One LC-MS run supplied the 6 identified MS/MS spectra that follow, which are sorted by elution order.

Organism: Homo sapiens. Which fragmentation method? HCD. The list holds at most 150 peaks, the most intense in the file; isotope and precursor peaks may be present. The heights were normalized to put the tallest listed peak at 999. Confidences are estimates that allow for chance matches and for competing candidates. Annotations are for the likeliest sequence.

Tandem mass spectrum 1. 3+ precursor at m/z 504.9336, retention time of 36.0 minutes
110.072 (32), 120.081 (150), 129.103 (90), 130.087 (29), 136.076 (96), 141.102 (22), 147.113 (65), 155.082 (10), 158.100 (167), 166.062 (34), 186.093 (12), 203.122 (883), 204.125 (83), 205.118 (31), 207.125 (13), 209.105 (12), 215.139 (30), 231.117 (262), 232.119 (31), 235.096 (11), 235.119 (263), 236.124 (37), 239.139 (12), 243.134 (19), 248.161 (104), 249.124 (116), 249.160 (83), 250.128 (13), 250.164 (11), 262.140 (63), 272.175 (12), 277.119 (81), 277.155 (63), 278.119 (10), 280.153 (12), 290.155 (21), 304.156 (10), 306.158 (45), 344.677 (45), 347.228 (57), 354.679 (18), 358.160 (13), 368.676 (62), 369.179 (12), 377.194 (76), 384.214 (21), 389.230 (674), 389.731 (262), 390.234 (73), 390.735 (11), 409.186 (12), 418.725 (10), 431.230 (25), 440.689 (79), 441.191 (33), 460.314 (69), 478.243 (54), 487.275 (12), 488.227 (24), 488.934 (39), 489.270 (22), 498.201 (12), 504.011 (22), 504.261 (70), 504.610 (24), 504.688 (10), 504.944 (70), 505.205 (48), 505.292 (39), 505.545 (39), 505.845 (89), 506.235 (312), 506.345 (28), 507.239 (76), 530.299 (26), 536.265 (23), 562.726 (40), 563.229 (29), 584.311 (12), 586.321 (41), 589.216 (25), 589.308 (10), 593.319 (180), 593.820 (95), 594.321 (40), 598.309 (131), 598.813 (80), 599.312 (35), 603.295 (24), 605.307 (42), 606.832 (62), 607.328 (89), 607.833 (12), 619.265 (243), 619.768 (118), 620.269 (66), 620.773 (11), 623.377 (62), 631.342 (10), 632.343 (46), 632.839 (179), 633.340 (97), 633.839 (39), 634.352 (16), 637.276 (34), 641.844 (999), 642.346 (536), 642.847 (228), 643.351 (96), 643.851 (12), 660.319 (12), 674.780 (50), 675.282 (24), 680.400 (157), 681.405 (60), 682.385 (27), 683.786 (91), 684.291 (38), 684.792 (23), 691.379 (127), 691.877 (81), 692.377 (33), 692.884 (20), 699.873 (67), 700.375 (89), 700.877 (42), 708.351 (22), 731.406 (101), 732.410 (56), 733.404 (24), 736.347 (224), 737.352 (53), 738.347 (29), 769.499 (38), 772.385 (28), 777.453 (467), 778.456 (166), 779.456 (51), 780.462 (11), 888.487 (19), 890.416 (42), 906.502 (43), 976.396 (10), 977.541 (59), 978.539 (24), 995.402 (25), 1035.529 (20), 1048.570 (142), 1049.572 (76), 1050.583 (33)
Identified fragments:
- y1, 147.11
- y2, 248.16
- y3, 347.23
- y4, 460.31
- y5, 623.38
- y6, 680.40
- y7, 777.45
- y7^2, 389.23
- y8, 906.50
- y9, 977.54
- y10, 1048.57
- y11^2, 593.32
- y12^2, 641.84
- y13^2, 691.38
- b2, 231.12
- b5, 536.27
- b6^2, 304.16
- b7, 736.35
- b7^2, 368.68
- b9, 890.42
- y1-H2O, 129.10
- y1-NH3, 130.09
- y8-H2O, 888.49
- y11-H2O^2, 584.31
- y12-H2O^2, 632.84
- a2, 203.12
- a7, 708.35
- PG internal, 155.08
- PH-CO internal, 207.13
- HA internal, 209.11
- PH internal, 235.12
- YL-CO internal, 249.16
- YL internal, 277.16
- PHA internal, 306.16
- AAEP internal, 369.18
- PHAA internal, 377.19
- HAAE internal, 409.19
- PGYL internal, 431.23
- PHAAE internal, 506.24
- PGYLV internal, 530.30
- immonium H, 110.07
- immonium Y, 136.08
- a2 isotope, 204.13
- b2 isotope, 232.12
- PH internal isotope, 236.12
- YL-CO internal isotope, 250.16
- y7^2 isotope, 389.73
- y7^2 2nd isotope, 390.23
- y7^2 3rd isotope, 390.74
- PHAAE internal isotope, 507.24
- y11^2 isotope, 593.82
- y11^2 2nd isotope, 594.32
- y12-H2O^2 isotope, 633.34
- y12-H2O^2 2nd isotope, 633.84
- y12^2 isotope, 642.35
- y12^2 2nd isotope, 642.85
- y12^2 3rd isotope, 643.35
- y6 isotope, 681.41
- y13^2 isotope, 691.88
- y13^2 2nd isotope, 692.38
- y13^2 3rd isotope, 692.88
- b7 isotope, 737.35
- y7 isotope, 778.46
- y7 2nd isotope, 779.46
- y7 3rd isotope, 780.46
- y9 isotope, 978.54
- y10 isotope, 1049.57
- y10 2nd isotope, 1050.58
Shortlist:
  MVPHAAEPGYLVTK: 0.99
Chemical formula: C69H109N17O19S | Matched intensity: 70% | Bonds covered: 13 of 13 | Protein's organism: Homo sapiens

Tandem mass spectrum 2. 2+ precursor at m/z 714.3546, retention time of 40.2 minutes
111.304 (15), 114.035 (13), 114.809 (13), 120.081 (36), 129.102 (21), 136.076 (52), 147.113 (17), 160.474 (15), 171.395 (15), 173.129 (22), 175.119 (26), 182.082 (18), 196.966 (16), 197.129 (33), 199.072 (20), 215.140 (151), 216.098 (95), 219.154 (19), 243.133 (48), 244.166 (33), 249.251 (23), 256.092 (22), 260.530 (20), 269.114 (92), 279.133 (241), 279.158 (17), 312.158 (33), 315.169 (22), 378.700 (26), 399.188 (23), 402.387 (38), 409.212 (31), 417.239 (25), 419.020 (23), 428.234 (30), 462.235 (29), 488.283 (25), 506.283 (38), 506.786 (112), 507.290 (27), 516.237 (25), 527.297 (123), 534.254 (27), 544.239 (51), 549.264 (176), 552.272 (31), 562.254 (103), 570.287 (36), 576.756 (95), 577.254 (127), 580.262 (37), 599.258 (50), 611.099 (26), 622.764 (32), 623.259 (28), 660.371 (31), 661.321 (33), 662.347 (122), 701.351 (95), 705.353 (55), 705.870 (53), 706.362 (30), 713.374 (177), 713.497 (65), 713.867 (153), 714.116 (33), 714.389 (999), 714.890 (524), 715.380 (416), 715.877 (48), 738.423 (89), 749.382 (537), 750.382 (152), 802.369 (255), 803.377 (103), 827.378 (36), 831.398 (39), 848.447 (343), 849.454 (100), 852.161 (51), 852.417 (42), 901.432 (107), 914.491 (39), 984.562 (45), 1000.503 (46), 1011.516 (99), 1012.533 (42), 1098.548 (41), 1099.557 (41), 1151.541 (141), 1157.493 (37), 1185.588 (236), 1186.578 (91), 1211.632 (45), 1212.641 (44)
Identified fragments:
- y5, 462.24
- y6, 549.26
- y7, 662.35
- y8, 749.38
- y9, 848.45
- y10, 1011.52
- y11, 1098.55
- y12, 1185.59
- b2, 243.13
- b5, 580.26
- b3-H2O, 312.16
- b4-H2O, 399.19
- b5-H2O, 562.25
- b6-H2O, 661.32
- a2, 215.14
- a5, 552.27
- p-H2O^2, 705.35
- immonium Y, 136.08
- y8 isotope, 750.38
- y9 isotope, 849.45
- y11 isotope, 1099.56
Shortlist:
  ELSSYVSISAESGV: 0.90
Chemical formula: C61H98N14O25 | Matched intensity: 30% | Bonds covered: 8 of 13 | Protein's organism: Homo sapiens

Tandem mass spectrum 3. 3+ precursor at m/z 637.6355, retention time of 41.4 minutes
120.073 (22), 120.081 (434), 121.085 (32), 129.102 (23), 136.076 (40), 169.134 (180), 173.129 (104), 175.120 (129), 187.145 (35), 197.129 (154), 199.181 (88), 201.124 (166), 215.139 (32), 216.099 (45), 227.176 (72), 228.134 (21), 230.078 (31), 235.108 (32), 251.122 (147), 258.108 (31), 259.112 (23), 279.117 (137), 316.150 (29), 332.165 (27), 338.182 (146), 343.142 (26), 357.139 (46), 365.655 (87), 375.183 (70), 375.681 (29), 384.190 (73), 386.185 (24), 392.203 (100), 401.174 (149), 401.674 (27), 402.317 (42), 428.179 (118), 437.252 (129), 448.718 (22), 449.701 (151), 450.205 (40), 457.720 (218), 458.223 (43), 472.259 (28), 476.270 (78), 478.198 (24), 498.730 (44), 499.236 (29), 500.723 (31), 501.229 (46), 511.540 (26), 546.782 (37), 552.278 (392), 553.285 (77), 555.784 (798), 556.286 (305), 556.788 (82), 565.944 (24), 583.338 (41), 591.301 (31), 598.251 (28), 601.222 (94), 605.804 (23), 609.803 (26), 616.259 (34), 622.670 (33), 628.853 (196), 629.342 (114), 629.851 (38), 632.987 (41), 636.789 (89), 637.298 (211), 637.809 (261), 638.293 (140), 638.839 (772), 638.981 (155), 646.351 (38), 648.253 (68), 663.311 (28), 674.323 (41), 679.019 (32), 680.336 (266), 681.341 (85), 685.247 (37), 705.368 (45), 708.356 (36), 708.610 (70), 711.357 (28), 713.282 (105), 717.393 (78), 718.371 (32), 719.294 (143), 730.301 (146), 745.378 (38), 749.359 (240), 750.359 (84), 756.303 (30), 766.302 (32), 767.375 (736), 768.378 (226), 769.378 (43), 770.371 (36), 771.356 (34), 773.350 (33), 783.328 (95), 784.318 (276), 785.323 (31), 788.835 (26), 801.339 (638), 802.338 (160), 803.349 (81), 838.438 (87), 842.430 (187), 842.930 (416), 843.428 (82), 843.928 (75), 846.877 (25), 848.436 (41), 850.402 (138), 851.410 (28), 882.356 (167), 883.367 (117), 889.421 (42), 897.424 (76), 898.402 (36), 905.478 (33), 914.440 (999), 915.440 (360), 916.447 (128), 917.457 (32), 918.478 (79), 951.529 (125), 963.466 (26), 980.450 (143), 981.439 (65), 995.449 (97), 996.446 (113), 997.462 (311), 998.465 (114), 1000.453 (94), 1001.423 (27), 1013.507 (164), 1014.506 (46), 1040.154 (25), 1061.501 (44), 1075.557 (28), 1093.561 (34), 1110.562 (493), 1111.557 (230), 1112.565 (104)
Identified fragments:
- y1, 175.12
- y2, 338.18
- y3, 437.25
- y4, 552.28
- y5, 680.34
- y6, 767.38
- y6^2, 384.19
- y7, 914.44
- y7^2, 457.72
- y8, 1013.51
- y9, 1110.56
- y9^2, 555.78
- y10^2, 591.30
- b2, 201.12
- b3, 316.15
- b5, 501.23
- b6, 616.26
- b7, 730.30
- b8, 801.34
- b10, 997.46
- y5-NH3, 663.31
- y6-H2O, 749.36
- y6-H2O^2, 375.18
- y7-H2O^2, 448.72
- y9-H2O^2, 546.78
- b6-H2O, 598.25
- b7-NH3, 713.28
- b8-H2O, 783.33
- b8-NH3, 784.32
- a2, 173.13
- a8, 773.35
- PV-CO internal, 169.13
- PV internal, 197.13
- SQ internal, 216.10
- ND internal, 230.08
- FS internal, 235.11
- immonium F, 120.08
- immonium Y, 136.08
- immonium F isotope, 121.09
- y7^2 isotope, 458.22
- y4 isotope, 553.29
- y9^2 isotope, 556.29
- y9^2 2nd isotope, 556.79
- y5 isotope, 681.34
- y6-H2O isotope, 750.36
- y6 isotope, 768.38
- y6 2nd isotope, 769.38
- b8-NH3 isotope, 785.32
- b8 isotope, 802.34
- y7 isotope, 915.44
- y7 2nd isotope, 916.45
- y7 3rd isotope, 917.46
- b10 isotope, 998.47
- y8 isotope, 1014.51
- y9 isotope, 1111.56
- y9 2nd isotope, 1112.57
Shortlist:
  VTDANDNAPVFSQDVYR: 0.99
Chemical formula: C82H123N23O30 | Matched intensity: 58% | Bonds covered: 14 of 16 | Protein's organism: Homo sapiens

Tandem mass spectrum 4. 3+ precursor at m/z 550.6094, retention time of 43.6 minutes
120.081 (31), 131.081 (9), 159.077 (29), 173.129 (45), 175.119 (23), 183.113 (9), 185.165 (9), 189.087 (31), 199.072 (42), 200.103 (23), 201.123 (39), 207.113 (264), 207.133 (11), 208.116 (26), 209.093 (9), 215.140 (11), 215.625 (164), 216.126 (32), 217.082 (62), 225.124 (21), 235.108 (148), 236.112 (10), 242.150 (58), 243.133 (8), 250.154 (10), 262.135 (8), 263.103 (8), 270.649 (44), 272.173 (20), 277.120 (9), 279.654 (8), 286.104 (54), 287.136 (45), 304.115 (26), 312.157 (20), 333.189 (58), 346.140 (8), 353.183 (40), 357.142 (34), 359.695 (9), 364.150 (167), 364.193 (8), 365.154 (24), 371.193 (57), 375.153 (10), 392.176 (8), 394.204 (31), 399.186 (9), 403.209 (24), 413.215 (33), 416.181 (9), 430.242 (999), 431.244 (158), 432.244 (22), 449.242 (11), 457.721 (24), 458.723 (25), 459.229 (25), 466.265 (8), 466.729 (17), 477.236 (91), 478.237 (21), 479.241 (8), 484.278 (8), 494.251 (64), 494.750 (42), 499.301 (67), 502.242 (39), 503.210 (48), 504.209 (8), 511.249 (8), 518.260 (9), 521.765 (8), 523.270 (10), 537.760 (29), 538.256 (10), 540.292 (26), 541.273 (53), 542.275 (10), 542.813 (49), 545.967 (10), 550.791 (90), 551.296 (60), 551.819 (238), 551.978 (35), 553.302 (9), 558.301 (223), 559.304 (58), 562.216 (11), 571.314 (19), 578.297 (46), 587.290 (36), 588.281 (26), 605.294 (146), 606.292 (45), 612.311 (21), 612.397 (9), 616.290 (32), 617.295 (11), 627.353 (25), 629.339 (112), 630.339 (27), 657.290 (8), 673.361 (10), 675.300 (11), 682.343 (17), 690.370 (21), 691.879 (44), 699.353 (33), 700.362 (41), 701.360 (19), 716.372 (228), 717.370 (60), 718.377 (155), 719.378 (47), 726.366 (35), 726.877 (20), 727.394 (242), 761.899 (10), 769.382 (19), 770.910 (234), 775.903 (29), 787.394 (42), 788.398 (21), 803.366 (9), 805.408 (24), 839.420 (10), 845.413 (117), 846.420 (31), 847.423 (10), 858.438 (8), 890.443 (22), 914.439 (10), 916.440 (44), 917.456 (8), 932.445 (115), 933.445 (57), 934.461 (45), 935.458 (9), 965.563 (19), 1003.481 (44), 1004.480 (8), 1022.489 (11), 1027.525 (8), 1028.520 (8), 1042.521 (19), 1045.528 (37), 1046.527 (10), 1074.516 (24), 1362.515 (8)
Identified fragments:
- y1, 175.12
- y3, 333.19
- y4, 430.24
- y4^2, 215.63
- y5, 558.30
- y5^2, 279.65
- y6, 629.34
- y7, 716.37
- y8, 845.41
- y9, 932.45
- y9^2, 466.73
- y10, 1045.53
- y10^2, 523.27
- b2, 235.11
- b3, 364.15
- b4, 477.24
- b5, 605.29
- b6, 718.38
- b7, 805.41
- b8, 934.46
- y4-NH3, 413.22
- y5-H2O, 540.29
- y5-NH3, 541.27
- y5-H2O^2, 270.65
- y6-NH3, 612.31
- y9-H2O, 914.44
- y9-H2O^2, 457.72
- y10-H2O, 1027.53
- y11-H2O^2, 578.30
- b3-H2O, 346.14
- b6-H2O, 700.36
- b7-H2O, 787.39
- b8-H2O, 916.44
- b9-H2O, 1003.48
- b10-H2O, 1074.52
- a2, 207.11
- a4, 449.24
- SA-CO internal, 131.08
- SA internal, 159.08
- IS-CO internal, 173.13
- IS-H2O internal, 183.11
- SE-CO internal, 189.09
- SE-H2O internal, 199.07
- AQ internal, 200.10
- IS internal, 201.12
- EL-CO internal, 215.14
- SE internal, 217.08
- EL-H2O internal, 225.12
- LQ internal, 242.15
- EL internal, 243.13
- FE internal, 277.12
- SES-H2O internal, 286.10
- SAQ internal, 287.14
- SES internal, 304.12
- ELQ-H2O internal, 353.18
- ELQ internal, 371.19
- SESA internal, 375.15
- ESAQ internal, 416.18
- ELQI internal, 484.28
- FELQ internal, 518.26
- immonium F, 120.08
- a2 isotope, 208.12
- y4^2 isotope, 216.13
- b2 isotope, 236.11
- b3 isotope, 365.15
- y4 isotope, 431.24
- y4 2nd isotope, 432.24
- b4 isotope, 478.24
- b4 2nd isotope, 479.24
- y5-NH3 isotope, 542.28
- y5 isotope, 559.30
- b5 isotope, 606.29
- y6 isotope, 630.34
- b6-H2O isotope, 701.36
- y7 isotope, 717.37
- b6 isotope, 719.38
- b7-H2O isotope, 788.40
- y8 isotope, 846.42
- y8 2nd isotope, 847.42
- y9 isotope, 933.45
- b8 isotope, 935.46
- b9-H2O isotope, 1004.48
- y10-H2O isotope, 1028.52
- y10 isotope, 1046.53
Shortlist:
  SFELQISESAQPGTR: 0.99
Chemical formula: C70H112N20O26 | Matched intensity: 70% | Bonds covered: 12 of 14

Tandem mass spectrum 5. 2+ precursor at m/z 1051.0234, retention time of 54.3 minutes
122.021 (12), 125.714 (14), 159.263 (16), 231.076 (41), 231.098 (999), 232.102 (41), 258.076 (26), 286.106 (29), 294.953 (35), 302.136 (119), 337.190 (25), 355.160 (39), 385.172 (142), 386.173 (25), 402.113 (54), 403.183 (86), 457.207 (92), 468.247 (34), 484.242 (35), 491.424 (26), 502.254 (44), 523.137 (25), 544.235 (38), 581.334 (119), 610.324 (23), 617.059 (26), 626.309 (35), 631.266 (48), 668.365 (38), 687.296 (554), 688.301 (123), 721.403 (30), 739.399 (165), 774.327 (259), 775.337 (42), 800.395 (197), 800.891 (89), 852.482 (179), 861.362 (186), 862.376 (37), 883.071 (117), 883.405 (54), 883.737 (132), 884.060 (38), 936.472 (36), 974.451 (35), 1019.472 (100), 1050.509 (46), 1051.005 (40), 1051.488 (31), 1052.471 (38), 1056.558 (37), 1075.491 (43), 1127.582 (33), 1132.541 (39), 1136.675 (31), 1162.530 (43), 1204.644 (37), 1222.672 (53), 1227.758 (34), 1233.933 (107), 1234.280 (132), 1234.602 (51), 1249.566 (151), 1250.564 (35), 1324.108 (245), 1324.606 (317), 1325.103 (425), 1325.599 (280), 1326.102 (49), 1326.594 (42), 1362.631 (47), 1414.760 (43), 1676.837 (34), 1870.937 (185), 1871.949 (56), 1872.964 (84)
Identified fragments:
- y2, 231.10
- y3, 302.14
- y7, 687.30
- y8, 774.33
- y9, 861.36
- y10, 974.45
- y11, 1075.49
- y12, 1162.53
- y13, 1249.57
- y14, 1362.63
- b6, 626.31
- b7, 739.40
- b8, 852.48
- b11, 1127.58
- b14, 1414.76
- b19, 1870.94
- b12-H2O, 1222.67
- PEQ internal, 355.16
- PSSNA internal, 457.21
- IPEQ internal, 468.25
- PEQII internal, 581.33
- PEQIIS internal, 668.37
- y2 isotope, 232.10
- y7 isotope, 688.30
- y8 isotope, 775.34
- y13 isotope, 1250.56
- b19 isotope, 1871.95
- b19 2nd isotope, 1872.96
Shortlist:
  SAIPEQIISSTLSSPSSNAPD: 0.99
Chemical formula: C88H145N23O36 | Matched intensity: 51% | Bonds covered: 11 of 20

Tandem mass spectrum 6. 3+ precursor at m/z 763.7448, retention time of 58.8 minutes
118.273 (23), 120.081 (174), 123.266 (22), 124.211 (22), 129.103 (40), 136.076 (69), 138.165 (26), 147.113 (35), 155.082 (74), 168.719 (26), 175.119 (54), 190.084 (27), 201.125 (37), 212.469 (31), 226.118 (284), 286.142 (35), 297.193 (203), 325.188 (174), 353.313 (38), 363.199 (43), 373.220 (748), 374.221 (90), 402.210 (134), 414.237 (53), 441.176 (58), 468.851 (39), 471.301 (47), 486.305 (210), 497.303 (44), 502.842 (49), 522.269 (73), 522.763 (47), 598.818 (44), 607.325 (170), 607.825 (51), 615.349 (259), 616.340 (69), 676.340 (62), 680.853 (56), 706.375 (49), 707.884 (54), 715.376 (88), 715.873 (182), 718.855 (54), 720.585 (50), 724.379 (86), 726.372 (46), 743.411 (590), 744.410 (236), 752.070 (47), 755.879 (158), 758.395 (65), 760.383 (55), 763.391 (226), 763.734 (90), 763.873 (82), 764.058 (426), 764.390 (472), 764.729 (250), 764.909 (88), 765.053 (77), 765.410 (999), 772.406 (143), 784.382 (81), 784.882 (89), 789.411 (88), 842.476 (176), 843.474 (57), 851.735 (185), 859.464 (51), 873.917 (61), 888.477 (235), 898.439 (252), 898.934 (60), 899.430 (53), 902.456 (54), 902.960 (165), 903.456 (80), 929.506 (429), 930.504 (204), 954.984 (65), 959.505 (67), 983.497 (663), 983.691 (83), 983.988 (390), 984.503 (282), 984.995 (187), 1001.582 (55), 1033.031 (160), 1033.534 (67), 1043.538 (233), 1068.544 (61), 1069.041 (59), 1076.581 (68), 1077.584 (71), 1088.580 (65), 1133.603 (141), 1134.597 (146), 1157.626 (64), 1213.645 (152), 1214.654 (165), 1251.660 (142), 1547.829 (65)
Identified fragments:
- y1, 175.12
- y3, 373.22
- y4, 486.31
- y5, 615.35
- y6, 743.41
- y7, 842.48
- y8, 929.51
- y9, 1076.58
- y10, 1133.60
- y18^2, 959.51
- b5, 471.30
- b9^2, 414.24
- b11, 1043.54
- b11^2, 522.27
- b13, 1213.65
- b13^2, 607.33
- b14^2, 680.85
- b15^2, 724.38
- b18^2, 902.46
- y6-NH3, 726.37
- y6-H2O^2, 363.20
- y14-H2O^2, 758.40
- b13-NH3^2, 598.82
- b15-H2O^2, 715.38
- b15-NH3^2, 715.87
- b16-NH3^2, 765.41
- GN[Deamidated]L internal, 286.14
- immonium F, 120.08
- y3 isotope, 374.22
- b13^2 isotope, 607.83
- y6 isotope, 744.41
- y7 isotope, 843.47
- y8 isotope, 930.50
- y9 isotope, 1077.58
- y10 isotope, 1134.60
- b13 isotope, 1214.65
Shortlist:
  KGSVVGN[Deamidated]LATDLGFSVQELPTR: 0.99
Chemical formula: C100H165N27O34 | Matched intensity: 45% | Bonds covered: 13 of 21